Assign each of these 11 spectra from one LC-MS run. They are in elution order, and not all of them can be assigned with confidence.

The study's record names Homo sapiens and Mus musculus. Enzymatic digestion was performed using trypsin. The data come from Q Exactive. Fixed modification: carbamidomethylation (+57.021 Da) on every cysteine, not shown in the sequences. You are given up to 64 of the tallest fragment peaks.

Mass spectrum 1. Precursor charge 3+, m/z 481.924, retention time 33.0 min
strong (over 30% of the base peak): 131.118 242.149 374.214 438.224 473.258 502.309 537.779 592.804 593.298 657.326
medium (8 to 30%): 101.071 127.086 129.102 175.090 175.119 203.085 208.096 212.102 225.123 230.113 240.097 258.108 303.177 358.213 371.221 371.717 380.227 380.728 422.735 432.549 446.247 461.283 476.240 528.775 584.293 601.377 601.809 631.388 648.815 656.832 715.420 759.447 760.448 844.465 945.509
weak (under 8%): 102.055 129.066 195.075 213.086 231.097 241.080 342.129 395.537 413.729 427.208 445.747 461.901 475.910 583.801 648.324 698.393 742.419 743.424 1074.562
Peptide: LQQETENVKAQR (confidence 99%)
Elemental formula: C59H102N20O22
Observed mass: 1442.750 Da
Order not fixed by the main ion series: L1-Q2
What each peak is: 101.071 [immonium Q], 102.055 [immonium E], 175.119 [y1], 213.086 [int. ET-H2O], 225.123 [b2-NH3], 230.113 [int. QE-CO], 231.097 [int. ET], 240.097 [int. QE-H2O], 242.149 [b2], 258.108 [int. QE], 303.177 [y2], 358.213 [y6++], 374.214 [y3], 413.729 [y7-H2O++], 422.735 [y7++], 473.258 [y8++], 502.309 [y4], 528.775 [y9-H2O++], 537.779 [y9++], 592.804 [y10-H2O++], 593.298 [y10-NH3++], 601.377 [y5], 601.809 [y10++], 656.832 [y11-H2O++], 657.326 [y11-NH3++], 698.393 [y6-NH3], 715.420 [y6], 844.465 [y7], 945.509 [y8]

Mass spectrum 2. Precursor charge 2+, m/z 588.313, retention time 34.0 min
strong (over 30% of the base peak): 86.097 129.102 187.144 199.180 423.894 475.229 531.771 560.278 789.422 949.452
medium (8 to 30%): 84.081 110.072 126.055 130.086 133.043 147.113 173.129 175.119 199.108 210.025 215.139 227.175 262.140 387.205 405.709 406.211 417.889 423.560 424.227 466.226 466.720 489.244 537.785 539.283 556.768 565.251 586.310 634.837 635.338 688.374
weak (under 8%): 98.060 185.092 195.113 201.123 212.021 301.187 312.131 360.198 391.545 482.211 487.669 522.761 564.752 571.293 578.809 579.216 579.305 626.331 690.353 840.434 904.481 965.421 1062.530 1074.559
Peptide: ILCTKAENAR (confidence 99%)
Elemental formula: C48H86N16O16S
Observed mass: 1174.611 Da
Order not fixed by the main ion series: N8-A9
What each peak is: 84.081 [immonium K-NH3], 86.097 [immonium L/I], 133.043 [immonium C(cam)], 175.119 [y1], 199.180 [a2], 227.175 [b2], 301.187 [int. TKA], 360.198 [y3], 387.205 [b3], 466.226 [y8-H2O++], 466.720 [y8-NH3++], 475.229 [y8++], 489.244 [y4], 522.761 [y9-H2O++], 531.771 [y9++], 560.278 [y5], 579.305 [p-H2O++], 688.374 [y6], 789.422 [y7], 949.452 [y8], 1062.530 [y9]

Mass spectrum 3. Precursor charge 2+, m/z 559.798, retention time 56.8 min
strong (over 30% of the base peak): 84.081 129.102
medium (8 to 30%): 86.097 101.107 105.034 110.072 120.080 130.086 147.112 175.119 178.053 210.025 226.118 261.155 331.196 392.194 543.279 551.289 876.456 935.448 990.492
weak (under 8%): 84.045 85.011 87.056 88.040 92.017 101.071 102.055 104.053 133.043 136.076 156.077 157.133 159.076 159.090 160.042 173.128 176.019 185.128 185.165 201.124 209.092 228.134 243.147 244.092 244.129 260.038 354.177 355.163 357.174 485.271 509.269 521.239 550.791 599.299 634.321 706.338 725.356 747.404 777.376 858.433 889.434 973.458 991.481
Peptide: KNEILEMNK (confidence 99%)
Elemental formula: C47H83N13O16S
Observed mass: 1117.581 Da
Order not fixed by the main ion series: none
What each peak is: 84.045 [immonium E-H2O], 84.081 [immonium K-NH3], 86.097 [immonium L/I], 87.056 [immonium N], 101.107 [a1], 102.055 [immonium E], 104.053 [immonium M], 129.102 [y1-H2O], 130.086 [y1-NH3], 147.112 [y1], 226.118 [b2-NH3], 243.147 [b2], 244.129 [y2-NH3], 261.155 [y2], 354.177 [b3-H2O], 355.163 [b3-NH3], 357.174 [int. NEI], 392.194 [y3], 485.271 [b4], 521.239 [y4], 550.791 [p-H2O++], 551.289 [p-NH3++], 634.321 [y5], 747.404 [y6], 858.433 [b7], 876.456 [y7], 973.458 [y8-NH3], 990.492 [y8]

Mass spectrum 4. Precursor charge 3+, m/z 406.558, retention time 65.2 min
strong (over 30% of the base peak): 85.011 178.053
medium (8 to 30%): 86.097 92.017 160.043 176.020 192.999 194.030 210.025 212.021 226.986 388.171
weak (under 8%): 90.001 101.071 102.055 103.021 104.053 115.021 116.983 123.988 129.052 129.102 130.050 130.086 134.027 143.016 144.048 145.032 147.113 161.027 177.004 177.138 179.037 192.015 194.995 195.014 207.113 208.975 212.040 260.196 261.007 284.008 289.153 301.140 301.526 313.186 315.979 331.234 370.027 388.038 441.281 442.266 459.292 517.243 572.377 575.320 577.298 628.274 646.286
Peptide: KQMEELQALK (confidence 90%)
Elemental formula: C52H92N14O17S
Observed mass: 1216.652 Da
Order not fixed by the main ion series: K1-E4
What each peak is: 86.097 [immonium L/I], 101.071 [immonium Q], 102.055 [immonium E], 104.053 [immonium M], 129.102 [y1-H2O], 130.086 [y1-NH3], 147.113 [y1], 260.196 [y2], 331.234 [y3], 441.281 [y4-H2O], 442.266 [y4-NH3], 459.292 [y4], 517.243 [b4], 572.377 [y5], 628.274 [b5-H2O], 646.286 [b5]

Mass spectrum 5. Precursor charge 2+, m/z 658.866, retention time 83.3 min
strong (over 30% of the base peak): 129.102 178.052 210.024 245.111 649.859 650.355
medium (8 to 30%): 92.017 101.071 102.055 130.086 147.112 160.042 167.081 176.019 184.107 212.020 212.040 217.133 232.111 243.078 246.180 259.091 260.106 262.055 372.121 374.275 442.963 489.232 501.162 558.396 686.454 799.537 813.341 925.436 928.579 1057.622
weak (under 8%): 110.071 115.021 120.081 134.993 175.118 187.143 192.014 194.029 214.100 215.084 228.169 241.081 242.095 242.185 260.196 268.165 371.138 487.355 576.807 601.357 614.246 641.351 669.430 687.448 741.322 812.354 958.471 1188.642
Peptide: QMEELQALKVK (confidence 99%)
Elemental formula: C57H101N15O18S
Observed mass: 1315.717 Da
Order not fixed by the main ion series: Q1-M2
What each peak is: 101.071 [a1], 102.055 [immonium E], 129.102 [y1-H2O], 130.086 [y1-NH3], 147.112 [y1], 228.169 [y2-H2O], 232.111 [a2], 241.081 [int. EE-H2O], 242.095 [b2-H2O], 242.185 [int. LK], 243.078 [b2-NH3], 246.180 [y2], 259.091 [int. EE], 260.106 [b2], 371.138 [b3-H2O], 372.121 [b3-NH3], 374.275 [y3], 487.355 [y4], 501.162 [b4-NH3], 558.396 [y5], 576.807 [b10-H2O++], 614.246 [b5-NH3], 649.859 [p-H2O++], 650.355 [p-NH3++], 669.430 [y6-NH3], 686.454 [y6], 741.322 [b6-H2O], 799.537 [y7], 812.354 [b7-H2O], 813.341 [b7-NH3], 925.436 [b8-H2O], 928.579 [y8], 1057.622 [y9]

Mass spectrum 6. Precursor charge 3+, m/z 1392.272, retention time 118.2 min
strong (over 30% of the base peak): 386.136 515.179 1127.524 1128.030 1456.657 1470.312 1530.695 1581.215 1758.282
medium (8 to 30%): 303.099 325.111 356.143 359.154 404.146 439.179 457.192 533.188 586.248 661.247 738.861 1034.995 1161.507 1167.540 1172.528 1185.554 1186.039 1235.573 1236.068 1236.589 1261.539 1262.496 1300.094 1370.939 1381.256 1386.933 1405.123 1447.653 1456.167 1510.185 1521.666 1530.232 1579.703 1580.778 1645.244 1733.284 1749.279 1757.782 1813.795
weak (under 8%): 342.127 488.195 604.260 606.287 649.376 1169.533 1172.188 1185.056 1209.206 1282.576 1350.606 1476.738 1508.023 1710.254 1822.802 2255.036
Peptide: [+42.0106]-METEQPEETFPNTETNGEFGERPAEDMEEEQAFKR (confidence 90%)
Elemental formula: C175H260N46O69S2
Observed mass: 4173.794 Da
Order not fixed by the main ion series: M1-E2, P6-F10, P11-N12, T15-N16, G17-R22, P23-E25, M27-E30, Q31-R35
What each peak is: 303.099 [b2], 356.143 [int. PEE], 359.154 [int. TEQ], 386.136 [b3-H2O], 404.146 [b3], 457.192 [int. PEET], 488.195 [int. ETEQ], 515.179 [b4-H2O], 533.188 [b4], 604.260 [int. PEETF], 649.376 [y5], 661.247 [b5], 1167.540 [y9], 1235.573 [y21++], 1236.068 [y21++ M+1], 1282.576 [y10], 1300.094 [y22++], 1350.606 [y23++], 1447.653 [y25-NH3++], 1456.167 [y25++], 1579.703 [y13], 1749.279 [y30-NH3++], 1757.782 [y30++], 2255.036 [y19]

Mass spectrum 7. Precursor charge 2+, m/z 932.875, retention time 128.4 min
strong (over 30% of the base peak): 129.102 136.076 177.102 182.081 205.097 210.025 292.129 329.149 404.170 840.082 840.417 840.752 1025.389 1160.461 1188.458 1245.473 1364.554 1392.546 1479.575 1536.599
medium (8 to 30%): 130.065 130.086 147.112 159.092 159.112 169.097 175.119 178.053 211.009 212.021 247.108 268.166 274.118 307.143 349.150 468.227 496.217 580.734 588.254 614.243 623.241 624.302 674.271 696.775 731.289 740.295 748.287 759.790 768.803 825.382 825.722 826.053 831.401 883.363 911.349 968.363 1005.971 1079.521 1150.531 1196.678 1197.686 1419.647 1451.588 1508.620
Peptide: SCRPSCYGGYGFSGFY (confidence 99%)
Elemental formula: C83H109N21O25S2
Observed mass: 1863.735 Da
Order not fixed by the main ion series: S1-R3, P4-S5
What each peak is: 136.076 [immonium Y], 177.102 [int. GF-CO], 182.081 [y1], 205.097 [int. GF], 274.118 [int. GFS-H2O], 292.129 [int. GFS], 329.149 [y2], 349.150 [int. GFSG], 404.170 [b3], 588.254 [b5], 623.241 [b11++], 696.775 [b12++], 731.289 [b13-H2O++], 740.295 [b13++], 748.287 [b6], 759.790 [b14-H2O++], 768.803 [b14++], 911.349 [b7], 968.363 [b8], 1025.389 [b9], 1160.461 [a10], 1188.458 [b10], 1245.473 [b11], 1364.554 [a12], 1392.546 [b12], 1451.588 [a13], 1479.575 [b13], 1536.599 [b14]

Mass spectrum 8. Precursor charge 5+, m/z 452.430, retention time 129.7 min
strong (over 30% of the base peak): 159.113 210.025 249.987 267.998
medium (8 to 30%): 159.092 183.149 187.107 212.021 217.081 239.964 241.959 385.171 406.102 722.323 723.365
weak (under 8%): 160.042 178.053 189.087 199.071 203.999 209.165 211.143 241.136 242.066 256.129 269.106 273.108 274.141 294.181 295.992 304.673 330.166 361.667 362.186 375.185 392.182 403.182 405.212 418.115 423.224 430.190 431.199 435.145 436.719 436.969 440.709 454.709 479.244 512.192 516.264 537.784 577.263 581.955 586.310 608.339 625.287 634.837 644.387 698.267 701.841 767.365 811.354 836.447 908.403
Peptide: SVSELPIMHQDWLNGKEFK (confidence 90%)
Elemental formula: C102H156N26O30S
Observed mass: 2257.114 Da
Order not fixed by the main ion series: S1-V2, P6-N14, G15-K16, F18-K19
What each peak is: 159.092 [immonium W], 159.113 [a2], 187.107 [b2], 256.129 [b3-H2O], 274.141 [b3], 294.181 [y2], 304.673 [y5++], 375.185 [a4], 385.171 [b4-H2O], 403.182 [b4], 405.212 [y3-H2O], 423.224 [y3], 516.264 [b5], 608.339 [y5]

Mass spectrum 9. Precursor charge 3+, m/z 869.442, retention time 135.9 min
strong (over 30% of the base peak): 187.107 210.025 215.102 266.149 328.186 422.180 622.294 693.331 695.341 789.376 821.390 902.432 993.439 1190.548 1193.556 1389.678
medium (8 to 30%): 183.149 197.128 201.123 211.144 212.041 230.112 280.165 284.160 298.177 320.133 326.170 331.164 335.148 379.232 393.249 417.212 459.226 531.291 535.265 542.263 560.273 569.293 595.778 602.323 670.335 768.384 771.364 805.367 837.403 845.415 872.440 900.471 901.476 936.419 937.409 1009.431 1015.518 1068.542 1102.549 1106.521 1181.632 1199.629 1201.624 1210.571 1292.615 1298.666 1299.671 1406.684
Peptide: DFLMAQTPLSLPVSLGDQASISCR (confidence 90%)
Elemental formula: C112H184N30O37S2
Observed mass: 2605.304 Da
Order not fixed by the main ion series: D1-T7, P8-L11, C23-R24
What each peak is: 266.149 [int. PVS-H2O], 280.165 [int. PLS-H2O], 284.160 [int. PVS], 298.177 [int. PLS], 335.148 [y2], 422.180 [y3], 535.265 [y4], 569.293 [int. PVSLGD], 622.294 [y5], 693.331 [y6], 695.341 [y13++], 821.390 [y7], 900.471 [y17++], 936.419 [y8], 993.439 [y9], 1106.521 [y10], 1193.556 [y11], 1292.615 [y12], 1389.678 [y13]

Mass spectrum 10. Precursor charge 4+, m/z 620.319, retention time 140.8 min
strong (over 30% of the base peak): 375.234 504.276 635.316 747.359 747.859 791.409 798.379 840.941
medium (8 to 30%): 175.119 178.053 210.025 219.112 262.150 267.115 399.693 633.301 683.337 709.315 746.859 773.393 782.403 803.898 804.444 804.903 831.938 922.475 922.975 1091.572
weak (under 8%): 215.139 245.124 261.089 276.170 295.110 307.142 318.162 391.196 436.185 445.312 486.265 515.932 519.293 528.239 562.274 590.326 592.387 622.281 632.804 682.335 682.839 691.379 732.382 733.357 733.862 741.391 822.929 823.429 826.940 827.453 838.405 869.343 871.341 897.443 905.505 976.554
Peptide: VLQNNNVDLVNIGSTDIVDGNHK (confidence 60%); else another sequence or form (confidence 40%)
Observed mass: 2477.247 Da
What each peak is: 683.337 [b6], 782.403 [b7], 791.409 [y15++], 897.443 [b8], 1091.572 [b10-H2O]

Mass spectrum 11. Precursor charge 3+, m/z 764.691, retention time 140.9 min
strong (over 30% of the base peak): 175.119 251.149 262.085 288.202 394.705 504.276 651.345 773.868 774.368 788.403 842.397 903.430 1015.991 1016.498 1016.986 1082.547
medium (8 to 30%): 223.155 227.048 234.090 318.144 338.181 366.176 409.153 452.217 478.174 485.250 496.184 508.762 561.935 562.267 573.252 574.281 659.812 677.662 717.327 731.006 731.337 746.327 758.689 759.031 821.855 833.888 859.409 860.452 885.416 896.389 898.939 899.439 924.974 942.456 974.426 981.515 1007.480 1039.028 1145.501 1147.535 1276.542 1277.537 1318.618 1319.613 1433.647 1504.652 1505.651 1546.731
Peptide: TCFSLHLDGNMLDHFSELR (confidence 99%)
Elemental formula: C99H150N28O31S2
Observed mass: 2291.051 Da
Order not fixed by the main ion series: G9-N10, S16-E17
What each peak is: 175.119 [y1], 223.155 [int. LH-CO], 234.090 [a2], 251.149 [int. LH], 262.085 [b2], 288.202 [y2], 338.181 [int. SLH], 366.176 [int. HLD], 394.705 [y6++], 409.153 [b3], 452.217 [y7++], 478.174 [b4-H2O], 485.250 [int. FSLH], 496.184 [b4], 504.276 [y4], 508.762 [y8++], 573.252 [b10++], 574.281 [y9++], 651.345 [y5], 659.812 [y11++], 677.662 [y17+++], 717.327 [y12++], 731.006 [y18+++], 731.337 [y18+++ M+1], 746.327 [b6], 758.689 [p-H2O+++], 773.868 [y13++], 774.368 [y13++ M+1], 788.403 [y6], 833.888 [y14-NH3++], 842.397 [y14++], 859.409 [b7], 885.416 [y7-H2O], 898.939 [y15++], 899.439 [y15++ M+1], 903.430 [y7], 942.456 [y16++], 1007.480 [y17-NH3++], 1015.991 [y17++], 1016.498 [y17++ M+1], 1145.501 [b10], 1276.542 [b11], 1277.537 [b11 M+1], 1318.618 [y11], 1319.613 [y11 M+1], 1433.647 [y12], 1504.652 [b13], 1505.651 [b13 M+1], 1546.731 [y13]